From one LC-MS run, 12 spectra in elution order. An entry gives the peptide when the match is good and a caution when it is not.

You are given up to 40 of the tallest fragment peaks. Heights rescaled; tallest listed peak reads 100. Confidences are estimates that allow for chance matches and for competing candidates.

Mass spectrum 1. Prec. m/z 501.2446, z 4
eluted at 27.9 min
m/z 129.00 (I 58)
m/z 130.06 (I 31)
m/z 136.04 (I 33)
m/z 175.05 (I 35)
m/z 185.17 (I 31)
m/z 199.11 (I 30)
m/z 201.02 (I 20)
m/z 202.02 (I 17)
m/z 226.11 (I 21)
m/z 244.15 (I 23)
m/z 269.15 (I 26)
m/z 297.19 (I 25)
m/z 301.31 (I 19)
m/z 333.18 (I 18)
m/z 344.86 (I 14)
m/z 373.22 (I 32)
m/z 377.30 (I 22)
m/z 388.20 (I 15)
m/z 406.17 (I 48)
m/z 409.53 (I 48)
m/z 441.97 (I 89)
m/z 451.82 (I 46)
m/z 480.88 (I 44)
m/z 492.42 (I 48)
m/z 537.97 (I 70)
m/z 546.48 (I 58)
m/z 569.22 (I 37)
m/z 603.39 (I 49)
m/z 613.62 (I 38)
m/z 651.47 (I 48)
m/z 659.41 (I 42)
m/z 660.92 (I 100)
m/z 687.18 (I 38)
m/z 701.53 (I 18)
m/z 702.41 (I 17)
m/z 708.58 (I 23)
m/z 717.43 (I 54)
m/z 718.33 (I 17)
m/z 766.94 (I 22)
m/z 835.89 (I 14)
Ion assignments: 175.05 y1, 546.48 y9++, 603.39 y10++, 660.92 y11++, 717.43 y12++, 766.94 y13++, 835.89 y14++, 333.18 b3, 569.22 b5, 708.58 y12-H2O++, 201.02 b2-H2O
Peptide matches:
1. M[Oxidation]ANHVLDNSGEWSLTRR 99%
Mass error: +0.3 ppm
Intensity explained: 30%
Backbone bonds with an ion: 7 of 16

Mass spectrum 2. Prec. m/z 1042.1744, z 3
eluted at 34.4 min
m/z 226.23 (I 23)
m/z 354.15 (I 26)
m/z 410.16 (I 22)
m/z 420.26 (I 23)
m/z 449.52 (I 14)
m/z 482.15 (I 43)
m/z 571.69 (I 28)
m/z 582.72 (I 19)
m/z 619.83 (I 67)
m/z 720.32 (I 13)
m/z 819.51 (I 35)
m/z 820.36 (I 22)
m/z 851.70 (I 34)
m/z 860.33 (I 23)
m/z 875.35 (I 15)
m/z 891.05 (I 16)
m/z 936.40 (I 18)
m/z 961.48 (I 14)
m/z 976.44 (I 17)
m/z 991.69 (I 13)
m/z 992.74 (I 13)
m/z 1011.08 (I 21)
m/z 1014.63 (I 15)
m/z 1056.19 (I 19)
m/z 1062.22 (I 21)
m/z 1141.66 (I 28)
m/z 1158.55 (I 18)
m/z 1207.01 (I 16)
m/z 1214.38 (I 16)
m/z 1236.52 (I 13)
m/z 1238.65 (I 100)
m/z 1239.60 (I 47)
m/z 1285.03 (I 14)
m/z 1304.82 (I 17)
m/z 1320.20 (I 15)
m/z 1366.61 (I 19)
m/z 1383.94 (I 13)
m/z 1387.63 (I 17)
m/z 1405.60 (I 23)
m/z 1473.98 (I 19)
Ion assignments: 819.51 y7, 410.16 y7++, 1141.66 y10, 1238.65 y11, 619.83 y11++, 1366.61 y12, 860.33 y15++, 1405.60 b12, 875.35 b8-H2O, 1387.63 b12-H2O, 820.36 y7 iso1, 1239.60 y11 iso1
Peptide matches:
1. M[Oxidation]TPSGFQQQQQQPQQQPPPQPPQPQPR 60%

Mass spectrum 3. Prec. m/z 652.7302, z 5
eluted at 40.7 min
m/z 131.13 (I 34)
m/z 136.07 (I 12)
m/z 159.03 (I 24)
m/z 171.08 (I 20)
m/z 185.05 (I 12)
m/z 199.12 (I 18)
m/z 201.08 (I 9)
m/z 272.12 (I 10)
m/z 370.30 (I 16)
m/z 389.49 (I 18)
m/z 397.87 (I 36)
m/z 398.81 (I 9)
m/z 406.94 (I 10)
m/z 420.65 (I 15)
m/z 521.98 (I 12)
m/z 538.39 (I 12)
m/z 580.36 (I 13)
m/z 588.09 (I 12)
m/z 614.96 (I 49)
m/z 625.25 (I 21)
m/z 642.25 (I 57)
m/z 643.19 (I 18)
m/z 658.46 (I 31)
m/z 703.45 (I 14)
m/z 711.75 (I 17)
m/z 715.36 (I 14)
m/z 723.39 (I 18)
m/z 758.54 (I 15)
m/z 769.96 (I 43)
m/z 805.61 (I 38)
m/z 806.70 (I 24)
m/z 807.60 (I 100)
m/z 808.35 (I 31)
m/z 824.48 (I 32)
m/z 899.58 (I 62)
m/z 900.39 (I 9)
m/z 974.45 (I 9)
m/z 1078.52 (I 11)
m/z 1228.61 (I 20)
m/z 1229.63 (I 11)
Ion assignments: 723.39 y6, 1228.61 y11, 614.96 y11++, 658.46 y12++, 758.54 y14++, 538.39 y15+++, 642.25 b6, 370.30 b7++, 420.65 b8++, 711.75 b13++, 824.48 b15++, 625.25 b6-NH3, 643.19 b6 iso1, 1229.63 y11 iso1
Peptide matches:
1. QGRDANPTPTRDLPQPSLSPASLHSQGFER 90%
Mass error: +0.5 ppm
Intensity explained: 35%
Backbone bonds with an ion: 9 of 29

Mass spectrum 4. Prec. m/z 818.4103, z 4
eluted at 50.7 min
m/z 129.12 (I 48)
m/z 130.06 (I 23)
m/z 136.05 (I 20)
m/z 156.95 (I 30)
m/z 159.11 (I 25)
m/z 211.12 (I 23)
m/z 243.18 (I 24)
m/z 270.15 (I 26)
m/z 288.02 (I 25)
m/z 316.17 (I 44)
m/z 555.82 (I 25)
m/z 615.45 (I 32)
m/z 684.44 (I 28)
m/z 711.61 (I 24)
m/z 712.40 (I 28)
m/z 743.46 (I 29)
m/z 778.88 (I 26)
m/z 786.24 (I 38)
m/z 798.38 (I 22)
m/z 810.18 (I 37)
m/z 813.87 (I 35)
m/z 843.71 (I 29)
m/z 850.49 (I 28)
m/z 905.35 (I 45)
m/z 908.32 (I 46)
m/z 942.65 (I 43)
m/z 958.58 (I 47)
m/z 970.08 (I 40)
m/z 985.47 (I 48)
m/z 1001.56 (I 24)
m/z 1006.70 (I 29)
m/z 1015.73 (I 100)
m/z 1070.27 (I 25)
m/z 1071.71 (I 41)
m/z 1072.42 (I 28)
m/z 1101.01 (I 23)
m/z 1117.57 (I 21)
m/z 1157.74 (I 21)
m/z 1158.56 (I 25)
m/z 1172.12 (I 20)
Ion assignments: 615.45 y5, 743.46 y6, 850.49 y15++, 908.32 y16++, 958.58 y17++, 1015.73 y18++, 1072.42 y19++, 905.35 y24+++, 316.17 b2, 786.24 b13++, 129.12 y1-H2O, 1006.70 y18-H2O++, 798.38 b6-NH3, 288.02 a2, 843.71 b14++ or b22+++, 136.05 imm Y, 159.11 imm W
Peptide matches:
1. EWIEEKNQALNTDNYGHDLASVQALQRK 90%
Mass error: +1.7 ppm
Intensity explained: 49%
Backbone bonds with an ion: 9 of 27

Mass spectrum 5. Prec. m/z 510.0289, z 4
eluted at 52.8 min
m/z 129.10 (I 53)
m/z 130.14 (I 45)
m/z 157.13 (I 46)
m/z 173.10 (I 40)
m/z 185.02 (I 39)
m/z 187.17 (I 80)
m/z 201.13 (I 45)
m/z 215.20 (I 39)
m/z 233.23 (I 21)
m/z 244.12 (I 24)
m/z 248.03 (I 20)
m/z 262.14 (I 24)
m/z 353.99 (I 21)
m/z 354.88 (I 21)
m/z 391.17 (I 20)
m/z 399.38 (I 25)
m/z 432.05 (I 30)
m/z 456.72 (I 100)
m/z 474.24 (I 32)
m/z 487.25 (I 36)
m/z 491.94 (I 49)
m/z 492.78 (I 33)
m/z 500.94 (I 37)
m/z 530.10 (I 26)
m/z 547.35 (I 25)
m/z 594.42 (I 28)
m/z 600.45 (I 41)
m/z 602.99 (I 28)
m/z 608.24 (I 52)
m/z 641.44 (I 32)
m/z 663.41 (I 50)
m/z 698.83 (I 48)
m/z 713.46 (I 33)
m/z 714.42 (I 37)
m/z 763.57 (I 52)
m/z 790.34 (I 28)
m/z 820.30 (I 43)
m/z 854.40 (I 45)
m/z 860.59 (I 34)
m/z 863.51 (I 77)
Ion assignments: 262.14 y2, 530.10 y4, 663.41 y11++, 698.83 y12++, 763.57 y13++, 547.35 y14+++, 863.51 y15++, 215.20 b2, 157.13 y1-H2O, 244.12 y2-H2O, 187.17 a2, 399.38 y3 or b4, 641.44 b6 or b12++, 820.30 y14++ or b15++
Peptide matches:
1. LTPSLEAGLQRDLLMHSR 99%
Mass error: +1.4 ppm
Intensity explained: 38%
Backbone bonds with an ion: 8 of 17

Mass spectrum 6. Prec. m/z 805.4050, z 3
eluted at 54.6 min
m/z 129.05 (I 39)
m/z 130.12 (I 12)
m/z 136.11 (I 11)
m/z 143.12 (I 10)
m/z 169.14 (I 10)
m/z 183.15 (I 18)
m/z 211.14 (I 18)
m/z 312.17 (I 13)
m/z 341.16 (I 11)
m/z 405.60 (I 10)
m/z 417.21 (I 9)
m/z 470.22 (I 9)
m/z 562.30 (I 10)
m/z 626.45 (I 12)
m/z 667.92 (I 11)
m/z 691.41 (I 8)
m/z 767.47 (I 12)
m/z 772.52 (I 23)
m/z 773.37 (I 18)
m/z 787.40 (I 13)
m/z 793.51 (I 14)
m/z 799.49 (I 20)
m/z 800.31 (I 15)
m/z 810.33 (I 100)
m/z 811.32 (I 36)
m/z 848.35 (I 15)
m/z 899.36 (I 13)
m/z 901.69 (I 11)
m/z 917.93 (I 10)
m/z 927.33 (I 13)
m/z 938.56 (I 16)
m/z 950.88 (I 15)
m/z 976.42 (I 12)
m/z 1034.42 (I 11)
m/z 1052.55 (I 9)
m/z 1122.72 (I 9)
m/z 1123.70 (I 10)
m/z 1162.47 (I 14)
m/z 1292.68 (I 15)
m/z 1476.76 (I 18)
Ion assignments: 810.33 y8, 405.60 y8++, 938.56 y9, 1123.70 y11, 562.30 y11++, 1122.72 y21++, 848.35 b8, 1034.42 b9, 1162.47 b11, 1476.76 b14, 143.12 a2, 799.49 parent-H2O+++, 136.11 imm Y, 811.32 y8 iso1
Peptide matches:
1. GLSLSRFSWGAEGQKPGFGYGGR 90%
Mass error: +0.2 ppm
Intensity explained: 44%
Backbone bonds with an ion: 7 of 22

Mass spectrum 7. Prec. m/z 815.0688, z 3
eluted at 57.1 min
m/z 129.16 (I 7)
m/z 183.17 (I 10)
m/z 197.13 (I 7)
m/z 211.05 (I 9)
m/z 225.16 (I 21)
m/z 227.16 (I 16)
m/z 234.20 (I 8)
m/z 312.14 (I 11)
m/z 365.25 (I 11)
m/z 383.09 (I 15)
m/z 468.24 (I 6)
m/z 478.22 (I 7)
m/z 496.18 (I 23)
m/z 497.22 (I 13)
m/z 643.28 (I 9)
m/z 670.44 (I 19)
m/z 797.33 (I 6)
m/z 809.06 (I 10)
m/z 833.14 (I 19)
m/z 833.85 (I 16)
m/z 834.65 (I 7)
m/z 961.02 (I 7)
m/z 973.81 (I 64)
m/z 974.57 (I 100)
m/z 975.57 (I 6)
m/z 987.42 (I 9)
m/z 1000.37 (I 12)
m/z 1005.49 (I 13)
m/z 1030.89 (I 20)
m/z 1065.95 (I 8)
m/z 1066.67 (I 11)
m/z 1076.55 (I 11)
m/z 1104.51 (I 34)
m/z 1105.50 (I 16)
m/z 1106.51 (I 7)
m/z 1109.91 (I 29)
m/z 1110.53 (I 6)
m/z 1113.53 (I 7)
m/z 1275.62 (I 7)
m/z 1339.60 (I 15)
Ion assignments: 234.20 y2, 496.18 y4, 643.28 y5, 1000.37 y8, 1113.53 y9, 1339.60 y11, 670.44 y11++, 1005.49 b9, 1104.51 b10, 974.57 b17++, 129.16 y1-H2O, 478.22 y4-H2O, 383.09 b4-H2O, 987.42 b9-H2O, 809.06 parent-H2O+++
Peptide matches:
1. GSQQYRALTVPELTQQM[Oxidation]FDSK 90%
Mass error: -0.1 ppm
Intensity explained: 46%
Backbone bonds with an ion: 7 of 20

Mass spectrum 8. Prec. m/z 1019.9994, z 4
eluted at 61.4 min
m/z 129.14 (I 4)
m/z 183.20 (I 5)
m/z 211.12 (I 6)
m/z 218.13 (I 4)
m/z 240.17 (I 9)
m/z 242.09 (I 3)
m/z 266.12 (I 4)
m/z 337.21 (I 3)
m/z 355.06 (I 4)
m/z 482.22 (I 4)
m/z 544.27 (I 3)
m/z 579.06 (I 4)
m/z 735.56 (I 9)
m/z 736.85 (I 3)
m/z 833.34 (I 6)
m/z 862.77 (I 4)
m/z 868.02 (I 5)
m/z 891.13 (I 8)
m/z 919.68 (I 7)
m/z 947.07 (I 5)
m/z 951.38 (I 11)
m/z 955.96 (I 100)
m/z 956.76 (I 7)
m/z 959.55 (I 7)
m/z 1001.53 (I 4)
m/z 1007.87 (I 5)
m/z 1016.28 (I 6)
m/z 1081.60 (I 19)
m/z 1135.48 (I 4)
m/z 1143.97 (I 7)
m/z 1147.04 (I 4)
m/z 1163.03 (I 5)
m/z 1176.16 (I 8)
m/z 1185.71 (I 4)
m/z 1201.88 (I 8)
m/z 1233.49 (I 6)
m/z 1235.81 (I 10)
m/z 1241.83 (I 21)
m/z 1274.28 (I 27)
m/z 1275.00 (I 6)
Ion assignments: 218.13 y2, 1135.48 y10, 1176.16 y22++, 1185.71 y33+++, 1241.83 y35+++, 1274.28 y36+++, 355.06 b4, 129.14 y1-H2O, 240.17 b3-H2O, 337.21 b4-H2O, 1081.60 y30+++ or b32-NH3+++, 1235.81 y35-H2O+++ or a13
Peptide matches:
1. GSLPPAALEPQTTVIHNPVDGIKESSDSTNTTIEDEDAK 90%
Mass error: -0.6 ppm
Intensity explained: 32%
Backbone bonds with an ion: 6 of 38

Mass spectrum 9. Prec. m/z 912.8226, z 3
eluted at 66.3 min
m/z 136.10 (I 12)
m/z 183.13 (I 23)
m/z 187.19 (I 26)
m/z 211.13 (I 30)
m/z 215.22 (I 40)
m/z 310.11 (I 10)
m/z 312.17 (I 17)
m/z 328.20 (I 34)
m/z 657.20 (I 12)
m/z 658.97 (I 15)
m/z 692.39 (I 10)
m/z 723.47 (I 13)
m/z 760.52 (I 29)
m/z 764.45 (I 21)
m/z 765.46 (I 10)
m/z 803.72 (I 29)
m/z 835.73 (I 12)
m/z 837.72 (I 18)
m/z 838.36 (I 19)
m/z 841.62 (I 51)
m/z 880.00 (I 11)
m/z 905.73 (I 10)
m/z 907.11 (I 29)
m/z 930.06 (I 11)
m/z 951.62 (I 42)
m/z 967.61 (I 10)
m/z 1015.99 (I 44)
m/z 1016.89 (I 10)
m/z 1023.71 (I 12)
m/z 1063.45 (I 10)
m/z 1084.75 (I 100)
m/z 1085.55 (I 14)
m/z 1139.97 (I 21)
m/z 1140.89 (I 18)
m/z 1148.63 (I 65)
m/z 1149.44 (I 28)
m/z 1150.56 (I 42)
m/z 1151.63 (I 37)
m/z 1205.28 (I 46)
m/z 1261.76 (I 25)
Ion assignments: 692.39 y6, 1063.45 y9, 658.97 y11++, 764.45 y13++, 838.36 y14++, 951.62 y16++, 1015.99 y17++, 1084.75 y18++, 723.47 y18+++, 1148.63 y19++, 1205.28 y20++, 1261.76 y21++, 841.62 y21+++, 215.22 b2, 328.20 b3, 837.72 b14++, 310.11 b3-H2O, 187.19 a2, 907.11 parent-H2O+++, 136.10 imm Y
Peptide matches:
1. TIIIQHENIFPNPRELEGPIYSR 90%
Mass error: +2.4 ppm
Intensity explained: 62%
Backbone bonds with an ion: 11 of 22

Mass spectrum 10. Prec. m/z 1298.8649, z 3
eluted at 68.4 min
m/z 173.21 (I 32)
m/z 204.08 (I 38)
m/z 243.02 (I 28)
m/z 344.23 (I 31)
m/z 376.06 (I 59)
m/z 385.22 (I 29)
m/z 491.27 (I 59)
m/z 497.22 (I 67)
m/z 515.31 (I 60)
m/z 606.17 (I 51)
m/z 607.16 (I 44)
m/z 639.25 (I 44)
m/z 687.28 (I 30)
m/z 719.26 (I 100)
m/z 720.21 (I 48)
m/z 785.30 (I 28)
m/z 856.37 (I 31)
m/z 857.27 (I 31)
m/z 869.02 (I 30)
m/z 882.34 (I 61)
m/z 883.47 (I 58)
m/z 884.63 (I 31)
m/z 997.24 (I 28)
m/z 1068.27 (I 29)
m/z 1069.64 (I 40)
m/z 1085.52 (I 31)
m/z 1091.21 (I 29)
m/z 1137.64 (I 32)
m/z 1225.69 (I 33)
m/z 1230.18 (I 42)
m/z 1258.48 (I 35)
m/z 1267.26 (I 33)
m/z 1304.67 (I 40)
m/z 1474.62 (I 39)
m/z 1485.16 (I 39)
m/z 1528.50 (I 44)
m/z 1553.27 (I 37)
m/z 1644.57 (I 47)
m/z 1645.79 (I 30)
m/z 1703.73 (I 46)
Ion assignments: 204.08 y2, 376.06 y4, 491.27 y5, 606.17 y6, 719.26 y7, 882.34 y8, 1068.27 y9, 1528.50 y13, 785.30 b8, 639.25 b7-NH3, 856.37 b17-H2O++ or a9, 720.21 y7 iso1
Peptide matches:
1. SLQNAAAEVKGDAETDEEDDYDDDDDWYLDDATGK 90%
Mass error: +1.5 ppm
Intensity explained: 36%
Backbone bonds with an ion: 9 of 34

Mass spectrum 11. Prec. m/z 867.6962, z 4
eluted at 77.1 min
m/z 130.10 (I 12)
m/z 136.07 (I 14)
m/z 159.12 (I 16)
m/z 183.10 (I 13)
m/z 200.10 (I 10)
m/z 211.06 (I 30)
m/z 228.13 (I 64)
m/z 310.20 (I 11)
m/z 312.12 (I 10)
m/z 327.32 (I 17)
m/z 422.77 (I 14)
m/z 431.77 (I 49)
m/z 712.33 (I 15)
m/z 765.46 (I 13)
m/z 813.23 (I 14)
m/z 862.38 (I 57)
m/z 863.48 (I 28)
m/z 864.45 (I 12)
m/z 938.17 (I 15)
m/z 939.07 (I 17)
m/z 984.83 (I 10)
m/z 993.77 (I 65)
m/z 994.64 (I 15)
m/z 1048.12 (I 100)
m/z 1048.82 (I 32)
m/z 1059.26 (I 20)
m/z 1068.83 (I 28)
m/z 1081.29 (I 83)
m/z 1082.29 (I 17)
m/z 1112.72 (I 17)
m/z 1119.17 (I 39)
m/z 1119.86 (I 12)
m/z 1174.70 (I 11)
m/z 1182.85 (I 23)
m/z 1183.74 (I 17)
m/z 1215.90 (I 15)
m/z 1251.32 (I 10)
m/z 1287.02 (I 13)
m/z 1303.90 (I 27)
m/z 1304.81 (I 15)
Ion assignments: 765.46 y7, 862.38 y8, 431.77 y8++, 984.83 y18++, 1215.90 y22++, 1251.32 y23++, 1287.02 y24++, 993.77 y27+++, 1048.12 y28+++, 1081.29 y29+++, 1119.17 y30+++, 228.13 b2, 1182.85 b21++, 1303.90 b23++, 211.06 b2-NH3, 310.20 b3-NH3, 200.10 a2, 327.32 b3 or b5++, 136.07 imm Y
Peptide matches:
1. INVYYNEAAGNKYVPRAILVDLEPGTMDSVR 90%
Mass error: +0.1 ppm
Intensity explained: 65%
Backbone bonds with an ion: 11 of 30

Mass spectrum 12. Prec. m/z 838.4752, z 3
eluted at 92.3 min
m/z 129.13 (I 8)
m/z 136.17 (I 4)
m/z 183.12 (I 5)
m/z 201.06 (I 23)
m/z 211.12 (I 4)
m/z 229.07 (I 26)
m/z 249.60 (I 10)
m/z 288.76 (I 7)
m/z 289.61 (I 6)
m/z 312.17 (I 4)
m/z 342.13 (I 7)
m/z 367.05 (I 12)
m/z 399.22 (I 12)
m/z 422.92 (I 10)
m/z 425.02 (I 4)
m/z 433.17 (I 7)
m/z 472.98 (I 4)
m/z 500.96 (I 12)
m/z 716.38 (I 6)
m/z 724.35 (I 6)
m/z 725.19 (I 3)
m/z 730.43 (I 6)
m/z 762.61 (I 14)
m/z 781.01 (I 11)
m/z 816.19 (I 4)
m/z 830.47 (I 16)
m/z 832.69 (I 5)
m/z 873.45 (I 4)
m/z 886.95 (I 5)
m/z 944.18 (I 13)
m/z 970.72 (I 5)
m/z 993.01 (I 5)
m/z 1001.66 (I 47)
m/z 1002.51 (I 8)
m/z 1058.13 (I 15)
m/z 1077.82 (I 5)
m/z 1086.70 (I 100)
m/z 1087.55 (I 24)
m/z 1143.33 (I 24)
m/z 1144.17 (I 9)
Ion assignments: 873.45 y8, 730.43 y13++, 781.01 y14++, 830.47 y15++, 886.95 y16++, 944.18 y17++, 1001.66 y18++, 1058.13 y19++, 1086.70 y20++, 1143.33 y21++, 762.61 y21+++, 229.07 b2, 342.13 b3, 399.22 b4, 129.13 y1-H2O, 211.12 b2-H2O, 724.35 b7-NH3, 201.06 a2, 832.69 parent-H2O+++, 725.19 b7-NH3 iso1
Peptide matches:
1. DLIGIDNLVTPGREFIRLGSLSK 90%
Mass error: +1.0 ppm
Intensity explained: 70%
Backbone bonds with an ion: 10 of 22

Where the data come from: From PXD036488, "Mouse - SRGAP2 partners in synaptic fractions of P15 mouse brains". The sample material stems from Mus musculus. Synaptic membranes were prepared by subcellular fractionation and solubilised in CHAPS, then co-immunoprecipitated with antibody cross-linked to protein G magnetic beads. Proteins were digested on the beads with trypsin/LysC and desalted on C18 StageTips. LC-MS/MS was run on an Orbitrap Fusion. Recorded for this sample: strain: Swiss; material: brain synaptic membrane fraction; time: postnatal day 15; extract: co-immunoprecipitation, on-bead tryptic digest. Peptides were generated by digestion with trypsin. Acquisition details: instrument Orbitrap Fusion, fragmentation HCD. MS2 resolution: low (0.5 m/z tolerance).